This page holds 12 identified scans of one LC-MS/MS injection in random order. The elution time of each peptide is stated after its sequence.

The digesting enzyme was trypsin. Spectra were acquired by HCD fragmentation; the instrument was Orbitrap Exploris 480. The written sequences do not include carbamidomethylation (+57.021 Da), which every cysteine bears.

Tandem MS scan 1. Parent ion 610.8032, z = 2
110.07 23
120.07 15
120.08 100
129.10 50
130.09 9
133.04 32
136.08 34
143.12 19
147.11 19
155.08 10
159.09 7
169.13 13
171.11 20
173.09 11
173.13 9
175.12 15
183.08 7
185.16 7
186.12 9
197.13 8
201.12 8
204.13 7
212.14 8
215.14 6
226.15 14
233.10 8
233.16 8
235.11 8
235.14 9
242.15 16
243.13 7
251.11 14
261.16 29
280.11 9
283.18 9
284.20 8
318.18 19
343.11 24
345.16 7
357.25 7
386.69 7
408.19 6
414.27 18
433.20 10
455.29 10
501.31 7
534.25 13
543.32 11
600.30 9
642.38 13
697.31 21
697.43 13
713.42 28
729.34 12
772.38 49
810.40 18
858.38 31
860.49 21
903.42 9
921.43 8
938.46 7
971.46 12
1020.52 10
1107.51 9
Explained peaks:
y1 +K	147.11
y7	772.38
y7^2+	386.69
y8 +M	903.42
y10 +GF	1107.51
b2 +LG	171.11
b3 +F	318.18
y1-H2O	129.10
y1-NH3	130.09
a2	143.12
Imm-F	120.08
Match: LGFMPNEDGIK
Chance of being right: 98%
RT (min): 58.5

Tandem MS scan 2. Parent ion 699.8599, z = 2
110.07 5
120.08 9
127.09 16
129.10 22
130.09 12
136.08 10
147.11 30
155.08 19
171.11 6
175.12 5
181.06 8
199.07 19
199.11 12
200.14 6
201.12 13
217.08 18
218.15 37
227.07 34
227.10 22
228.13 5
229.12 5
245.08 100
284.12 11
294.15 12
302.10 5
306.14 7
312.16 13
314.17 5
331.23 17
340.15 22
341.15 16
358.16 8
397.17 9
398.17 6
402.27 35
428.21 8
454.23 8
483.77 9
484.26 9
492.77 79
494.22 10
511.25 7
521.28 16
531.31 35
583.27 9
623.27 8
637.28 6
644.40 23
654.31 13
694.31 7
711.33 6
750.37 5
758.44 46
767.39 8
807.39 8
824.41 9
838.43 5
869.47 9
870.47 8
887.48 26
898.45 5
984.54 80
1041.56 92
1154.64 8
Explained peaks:
y1 +K	147.11
y2 +A	218.15
y3 +L	331.23
y4 +A	402.27
y5 +E	531.31
y6 +L	644.40
y7 +N	758.44
y8 +E	887.48
y9 +P	984.54
y9^2+	492.77
y10 +G	1041.56
y10^2+	521.28
y11 +L	1154.64
b2 +ED	245.08
b3 +L	358.16
y1-H2O	129.10
y1-NH3	130.09
y2-H2O	200.14
y2-NH3	201.12
y8-H2O	869.47
y9-H2O^2+	483.77
y9-NH3^2+	484.26
b2-H2O	227.07
b3-H2O	340.15
b4-H2O	397.17
b5-H2O	494.22
b6-H2O	623.27
a2	217.08
internal GP-CO	127.09
internal GP	155.08
internal LG	171.11
internal PE-CO	199.11
internal PE	227.10
internal NL	228.13
internal DL	229.12
internal GPE	284.12
internal LEA	314.17
internal PEN	341.15
internal GPEN	398.17
internal NLEA	428.21
internal PENL	454.23
internal PENLE	583.27
internal PENLEA	654.31
Match: EDLGPENLEALAK
Chance of being right: 99%
RT (min): 61.4

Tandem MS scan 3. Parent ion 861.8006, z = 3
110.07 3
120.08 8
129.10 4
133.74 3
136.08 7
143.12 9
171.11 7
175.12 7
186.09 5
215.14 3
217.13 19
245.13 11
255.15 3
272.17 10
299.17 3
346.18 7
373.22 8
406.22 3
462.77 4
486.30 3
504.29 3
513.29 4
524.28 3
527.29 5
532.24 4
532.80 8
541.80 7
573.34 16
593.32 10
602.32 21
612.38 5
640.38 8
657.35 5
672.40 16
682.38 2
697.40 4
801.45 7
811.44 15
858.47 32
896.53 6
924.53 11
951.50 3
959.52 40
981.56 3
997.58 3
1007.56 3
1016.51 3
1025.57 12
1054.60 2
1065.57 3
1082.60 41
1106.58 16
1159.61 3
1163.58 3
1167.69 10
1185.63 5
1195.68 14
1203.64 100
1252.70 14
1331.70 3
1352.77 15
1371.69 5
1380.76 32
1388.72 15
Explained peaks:
y1 +R	175.12
y2 +P	272.17
y3 +T	373.22
y4 +L	486.30
y5 +S	573.34
y6 +V	672.40
y7 +E	801.45
y8 +G	858.47
y9 +T	959.52
y10 +F	1106.58
y11 +P	1203.64
y11^2+	602.32
y12 +Q	1331.70
y13 +G	1388.72
b4	527.29
b5 +I	640.38
b6 +G	697.40
b7 +N	811.44
b7^2+	406.22
b8 +L	924.53
b8^2+	462.77
b9 +T	1025.57
b9^2+	513.29
b10 +G	1082.60
b10^2+	541.80
b11 +I	1195.68
b12 +G	1252.70
b13 +Q	1380.76
y2-NH3	255.15
y11-H2O	1185.63
y11-H2O^2+	593.32
y12-H2O^2+	657.35
y13-NH3	1371.69
b9-H2O	1007.56
b9-H2O^2+	504.29
b10-NH3	1065.57
b10-H2O^2+	532.80
b13-NH3^2+	682.38
a5	612.38
a8	896.53
a9	997.58
a10	1054.60
a11	1167.69
a13	1352.77
internal IG-CO	143.12
internal IG	171.11
internal GQ	186.09
internal LT	215.14
internal PF-CO	217.13
internal PF	245.13
internal QIG	299.17
internal PFT	346.18
internal PFTGE	532.24
Imm-F	120.08
Match: IREQIGNLTGIGQPFTGEVSLTPR
Chance of being right: 99%
RT (min): 65.8

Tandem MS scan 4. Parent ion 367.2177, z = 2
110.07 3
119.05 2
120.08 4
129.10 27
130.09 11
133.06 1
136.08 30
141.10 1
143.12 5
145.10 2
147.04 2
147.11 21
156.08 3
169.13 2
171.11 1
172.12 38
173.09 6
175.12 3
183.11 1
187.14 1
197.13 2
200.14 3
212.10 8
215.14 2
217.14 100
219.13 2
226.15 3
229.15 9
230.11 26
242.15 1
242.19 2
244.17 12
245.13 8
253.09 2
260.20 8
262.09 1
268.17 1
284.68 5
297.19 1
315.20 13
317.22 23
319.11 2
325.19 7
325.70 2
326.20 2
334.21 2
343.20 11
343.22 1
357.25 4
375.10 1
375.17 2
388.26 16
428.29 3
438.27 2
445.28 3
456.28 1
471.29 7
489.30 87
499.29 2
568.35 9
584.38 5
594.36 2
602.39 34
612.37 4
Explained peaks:
y1 +K	147.11
y2 +L	260.20
y3 +G	317.22
y4 +A	388.26
y5 +T	489.30
y6 +I	602.39
b2 +MI	245.13
y1-H2O	129.10
y1-NH3	130.09
y2-H2O	242.19
y5-H2O	471.29
y6-H2O	584.38
a2	217.14
internal GL-CO	143.12
internal TA-CO	145.10
internal GL	171.11
internal TA	173.09
internal IT-CO	187.14
internal IT-H2O	197.13
internal TAG-H2O	212.10
internal IT	215.14
internal TAG	230.11
internal AGL	242.15
internal ITAG	343.20
Match: MITAGLK
Chance of being right: 99%
RT (min): 45.8

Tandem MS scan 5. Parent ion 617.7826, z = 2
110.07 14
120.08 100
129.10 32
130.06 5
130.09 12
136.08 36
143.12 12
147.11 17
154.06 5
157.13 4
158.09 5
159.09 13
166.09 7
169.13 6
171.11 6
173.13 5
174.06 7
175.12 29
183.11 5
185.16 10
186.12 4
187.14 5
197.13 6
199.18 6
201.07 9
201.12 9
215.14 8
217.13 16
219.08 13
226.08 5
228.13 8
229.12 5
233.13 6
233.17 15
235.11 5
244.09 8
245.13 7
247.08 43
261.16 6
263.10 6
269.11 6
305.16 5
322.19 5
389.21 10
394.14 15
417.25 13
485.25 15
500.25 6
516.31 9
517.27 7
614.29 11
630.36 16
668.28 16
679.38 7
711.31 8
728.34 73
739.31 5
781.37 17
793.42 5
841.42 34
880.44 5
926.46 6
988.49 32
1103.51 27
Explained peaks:
y1 +R	175.12
y2 +F	322.19
y3 +Y	485.25
y4 +E	614.29
y5 +N	728.34
y6 +I	841.42
y7 +F	988.49
y8 +D	1103.51
b2 +MD	247.08
b3 +F	394.14
y1-NH3	158.09
y2-NH3	305.16
y5-NH3	711.31
a2	219.08
internal NE-H2O	226.08
internal IN	228.13
internal FI-CO	233.17
internal DF-CO	235.11
internal NE	244.09
internal FI	261.16
internal DF	263.10
Imm-F	120.08
Imm-Y	136.08
Match: MDFINEYFR
Chance of being right: 99%
RT (min): 67.3

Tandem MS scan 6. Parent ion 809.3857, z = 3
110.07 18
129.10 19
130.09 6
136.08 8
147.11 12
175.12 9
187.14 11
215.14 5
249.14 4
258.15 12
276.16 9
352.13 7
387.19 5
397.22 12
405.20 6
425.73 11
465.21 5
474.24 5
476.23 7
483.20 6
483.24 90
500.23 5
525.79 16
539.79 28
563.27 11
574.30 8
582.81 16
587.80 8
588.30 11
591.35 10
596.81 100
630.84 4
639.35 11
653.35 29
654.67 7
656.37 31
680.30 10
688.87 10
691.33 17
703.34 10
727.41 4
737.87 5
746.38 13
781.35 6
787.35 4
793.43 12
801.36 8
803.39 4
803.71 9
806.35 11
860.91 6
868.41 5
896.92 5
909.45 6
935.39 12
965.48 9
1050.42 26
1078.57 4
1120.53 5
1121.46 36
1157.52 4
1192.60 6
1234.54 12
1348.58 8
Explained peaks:
y1 +K	147.11
y2 +E	276.16
y3 +E	405.20
y4 +A	476.23
y5 +S	563.27
y7 +GA	691.33
y8 +D	806.35
y9 +E	935.39
y10 +D	1050.42
y11 +A	1121.46
y12 +L	1234.54
y13 +N	1348.58
b6	656.37
b7 +H	793.43
b7^2+	397.22
b8^2+ +G	425.73
b9 +D	965.48
b9^2+	483.24
b10 +L	1078.57
b10^2+	539.79
b11 +N	1192.60
b11^2+	596.81
b12^2+ +L	653.35
b13^2+ +A	688.87
b14^2+ +D	746.38
b16^2+ +ED	868.41
b17^2+ +G	896.92
y1-H2O	129.10
y1-NH3	130.09
y2-H2O	258.15
y3-H2O	387.19
b6-NH3	639.35
b9-H2O^2+	474.24
b11-H2O^2+	587.80
b11-NH3^2+	588.30
b14-NH3^2+	737.87
precursor-H2O^3+	803.39
precursor-NH3^3+	803.71
Imm-H	110.07
Match: RLLSADHGDLNLADEDGASAEEK
Chance of being right: 99%
RT (min): 50.8

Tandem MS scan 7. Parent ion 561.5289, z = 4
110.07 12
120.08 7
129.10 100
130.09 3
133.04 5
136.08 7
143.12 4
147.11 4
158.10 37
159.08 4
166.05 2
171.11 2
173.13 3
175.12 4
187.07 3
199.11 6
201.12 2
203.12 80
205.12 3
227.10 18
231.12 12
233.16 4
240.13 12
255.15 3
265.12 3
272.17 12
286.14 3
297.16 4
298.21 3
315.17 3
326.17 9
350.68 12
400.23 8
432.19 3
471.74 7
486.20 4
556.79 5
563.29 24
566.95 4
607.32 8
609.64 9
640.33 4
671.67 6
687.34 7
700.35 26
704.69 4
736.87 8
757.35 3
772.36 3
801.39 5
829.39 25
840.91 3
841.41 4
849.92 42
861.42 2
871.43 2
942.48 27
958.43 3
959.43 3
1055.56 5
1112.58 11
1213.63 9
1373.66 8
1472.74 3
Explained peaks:
y1 +R	175.12
y2 +P	272.17
y3 +Q	400.23
y4 +Y	563.29
y5 +H	700.35
y5^2+	350.68
y6 +E	829.39
y7 +L	942.48
y7^2+	471.74
y8 +I	1055.56
y9 +G	1112.58
y9^2+	556.79
y10 +T	1213.63
y10^2+	607.32
y11 +C	1373.66
y11^2+	687.34
y12 +V	1472.74
y12^2+	736.87
y13^2+ +E	801.39
y14^2+ +P	849.92
y14^3+	566.95
y15^3+ +K	609.64
y17^3+ +GE	671.67
y18^3+ +V	704.69
b2 +MV	231.12
b15^2+	840.91
y2-NH3	255.15
y14-NH3^2+	841.41
a2	203.12
internal GI-CO	143.12
internal TG	159.08
internal GI	171.11
internal GE	187.07
internal PE-CO	199.11
internal PE	227.10
internal VGE	286.14
internal GEK-H2O	297.16
internal GEK	315.17
internal PEV	326.17
internal CTGI	432.19
internal PEVC	486.20
Imm-H	110.07
Imm-C(cam)	133.04
Imm-Y	136.08
Match: MVGEKPEVCTGILEHYQPR
Chance of being right: 99%
RT (min): 54.3

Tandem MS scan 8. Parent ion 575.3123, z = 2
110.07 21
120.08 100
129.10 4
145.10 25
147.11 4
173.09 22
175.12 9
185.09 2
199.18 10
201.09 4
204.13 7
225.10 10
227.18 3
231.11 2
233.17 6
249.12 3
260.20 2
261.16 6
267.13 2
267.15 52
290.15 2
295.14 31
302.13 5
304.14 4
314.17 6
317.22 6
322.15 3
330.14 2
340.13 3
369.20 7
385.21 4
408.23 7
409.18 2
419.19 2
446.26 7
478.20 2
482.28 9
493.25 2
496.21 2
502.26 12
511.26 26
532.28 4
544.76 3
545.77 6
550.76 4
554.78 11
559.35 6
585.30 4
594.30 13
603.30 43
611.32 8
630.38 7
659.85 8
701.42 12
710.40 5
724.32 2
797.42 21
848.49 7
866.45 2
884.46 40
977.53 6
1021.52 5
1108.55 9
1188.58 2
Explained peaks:
y1 +K	147.11
y2 +G	204.13
y3 +I	317.22
y4 +E	446.26
y5 +I	559.35
y6 +A	630.38
y7 +A	701.42
y8 +F	848.49
y9 +E	977.53
b2 +TA	173.09
b3 +E	302.13
y1-H2O	129.10
a2	145.10
internal FAA	290.15
internal AIE	314.17
internal AAIE	385.21
internal AEFA	419.19
Imm-F	120.08
Match: TAEFAAIEIGK
Chance of being right: 99%
RT (min): 58.9

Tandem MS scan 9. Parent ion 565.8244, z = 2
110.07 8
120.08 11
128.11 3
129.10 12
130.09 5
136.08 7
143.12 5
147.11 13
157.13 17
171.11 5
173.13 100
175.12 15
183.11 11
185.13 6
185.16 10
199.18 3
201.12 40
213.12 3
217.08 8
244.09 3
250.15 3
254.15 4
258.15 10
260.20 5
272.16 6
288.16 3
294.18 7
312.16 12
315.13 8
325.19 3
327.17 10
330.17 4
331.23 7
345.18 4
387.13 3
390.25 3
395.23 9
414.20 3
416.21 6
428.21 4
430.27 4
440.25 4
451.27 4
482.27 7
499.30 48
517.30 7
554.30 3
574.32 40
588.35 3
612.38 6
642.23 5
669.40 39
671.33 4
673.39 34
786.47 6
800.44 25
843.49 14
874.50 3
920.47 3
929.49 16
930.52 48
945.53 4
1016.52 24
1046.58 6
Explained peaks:
y1 +K	147.11
y2 +L	260.20
y3 +A	331.23
y5 +GE	517.30
y6 +G	574.32
y7 +V	673.39
y8 +L	786.47
y9 +G	843.49
y10 +S	930.52
b2 +SL	201.12
b3 +S	288.16
b4 +G	345.18
y1-H2O	129.10
y1-NH3	130.09
b2-H2O	183.11
b4-H2O	327.17
b5-H2O	440.25
a2	173.13
internal GL-CO	143.12
internal AL-CO	157.13
internal GL	171.11
internal AL	185.13
internal GGE	244.09
internal LSG	258.15
internal GGEA	315.13
Match: SLSGLVGGEALK
Chance of being right: 99%
RT (min): 57.1

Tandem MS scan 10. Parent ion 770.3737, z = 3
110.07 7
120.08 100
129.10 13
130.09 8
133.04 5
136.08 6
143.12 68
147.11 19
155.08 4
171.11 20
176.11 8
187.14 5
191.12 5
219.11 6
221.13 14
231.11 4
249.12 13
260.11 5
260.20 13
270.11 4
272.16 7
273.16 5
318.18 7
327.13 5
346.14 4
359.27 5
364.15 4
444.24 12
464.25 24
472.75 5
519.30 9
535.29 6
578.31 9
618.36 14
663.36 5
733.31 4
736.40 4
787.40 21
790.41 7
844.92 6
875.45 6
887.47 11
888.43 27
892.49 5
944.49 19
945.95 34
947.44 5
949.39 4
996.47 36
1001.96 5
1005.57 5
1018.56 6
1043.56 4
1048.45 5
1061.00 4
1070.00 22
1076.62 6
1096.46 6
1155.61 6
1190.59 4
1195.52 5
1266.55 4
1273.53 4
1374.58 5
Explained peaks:
y1 +K	147.11
y2 +I	260.20
y3 +V	359.27
y4 +C	519.30
y5 +V	618.36
y7 +GD	790.41
y8 +P	887.47
y8^2+	444.24
y9 +G	944.49
y9^2+	472.75
y10 +V	1043.56
y15^2+	787.40
y16^2+ +D	844.92
y17^2+ +S	888.43
y18^2+ +D	945.95
y19^2+ +T	996.47
y20^2+ +F	1070.00
b2 +GI	171.11
b3 +F	318.18
b12	1266.55
y1-H2O	129.10
y1-NH3	130.09
y20-H2O^2+	1061.00
a2	143.12
internal GP	155.08
internal FT-CO	221.13
internal FT-H2O	231.11
internal FT	249.12
internal VC	260.11
internal PGD	270.11
internal GPGD	327.13
internal FTD-H2O	346.14
internal FTD	364.15
Imm-F	120.08
Imm-C(cam)	133.04
Match: GIFTDSDGTRSEVGPGDVCVIK
Chance of being right: 99%
RT (min): 58.7

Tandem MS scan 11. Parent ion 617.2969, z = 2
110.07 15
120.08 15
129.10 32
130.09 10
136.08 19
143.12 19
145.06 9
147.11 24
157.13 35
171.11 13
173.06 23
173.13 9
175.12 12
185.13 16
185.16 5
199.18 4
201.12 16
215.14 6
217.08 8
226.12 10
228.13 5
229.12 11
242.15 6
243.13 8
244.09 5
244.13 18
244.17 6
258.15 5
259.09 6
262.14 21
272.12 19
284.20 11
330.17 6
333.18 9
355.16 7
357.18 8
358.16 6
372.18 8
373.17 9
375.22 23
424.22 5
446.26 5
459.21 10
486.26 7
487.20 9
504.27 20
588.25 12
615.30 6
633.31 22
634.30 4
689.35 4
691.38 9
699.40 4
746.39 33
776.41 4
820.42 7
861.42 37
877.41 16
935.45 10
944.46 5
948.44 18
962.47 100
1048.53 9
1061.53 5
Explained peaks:
y1 +K	147.11
y2 +D	262.14
y3 +L	375.22
y4 +E	504.27
y5 +E	633.31
y6 +L	746.39
y7 +D	861.42
y8 +T	962.47
y9 +V	1061.53
b2 +DG	173.06
b3 +V	272.12
b4 +T	373.17
y1-H2O	129.10
y1-NH3	130.09
y4-H2O	486.26
y5-H2O	615.30
y8-H2O	944.46
b4-H2O	355.16
a2	145.06
a3	244.13
internal VT-CO	173.13
internal VT	201.12
internal LE-CO	215.14
internal TD	217.08
internal DL	229.12
internal LE	243.13
internal GVT	258.15
internal EE	259.09
internal TDL	330.17
internal DLE	358.16
internal LEE	372.18
internal TDLE	459.21
internal DLEE	487.20
Match: DGVTDLEELDK
Chance of being right: 99%
RT (min): 57.8

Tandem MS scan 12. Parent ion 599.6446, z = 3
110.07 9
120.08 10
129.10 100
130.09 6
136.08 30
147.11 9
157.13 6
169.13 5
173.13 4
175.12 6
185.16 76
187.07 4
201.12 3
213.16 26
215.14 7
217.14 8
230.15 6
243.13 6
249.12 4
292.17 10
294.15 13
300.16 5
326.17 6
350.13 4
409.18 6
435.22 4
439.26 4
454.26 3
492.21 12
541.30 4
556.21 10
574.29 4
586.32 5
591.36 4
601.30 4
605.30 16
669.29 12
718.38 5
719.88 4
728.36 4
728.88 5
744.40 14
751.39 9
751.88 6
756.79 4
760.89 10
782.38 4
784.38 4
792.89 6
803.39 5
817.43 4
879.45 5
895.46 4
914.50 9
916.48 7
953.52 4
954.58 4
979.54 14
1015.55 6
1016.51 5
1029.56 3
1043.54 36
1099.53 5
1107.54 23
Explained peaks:
y1 +K	147.11
y2 +M(+15.99)	294.15
y3 +D	409.18
y4 +M(+15.99)	556.21
y5 +I	669.29
y6 +I	782.38
y7 +L	895.46
y9 +PD	1107.54
y12^2+ +GYK	728.36
y13^2+ +E	792.89
b2 +VL	213.16
b9	1015.55
y1-H2O	129.10
y1-NH3	130.09
y2-CH4SO	230.15
y4-CH4SO	492.21
y5-CH4SO	605.30
y6-CH4SO	718.38
y9-CH4SO	1043.54
y13-CH4SO^2+	760.89
y13-NH3^2+	784.38
a2	185.16
internal LEG	300.16
internal PDL	326.17
internal EGY	350.13
internal PDLI	439.26
internal KPDL	454.26
Imm-Y	136.08
Match: VLEGYKPDLIIM(+15.99)DM(+15.99)K
Chance of being right: 99%
RT (min): 57.5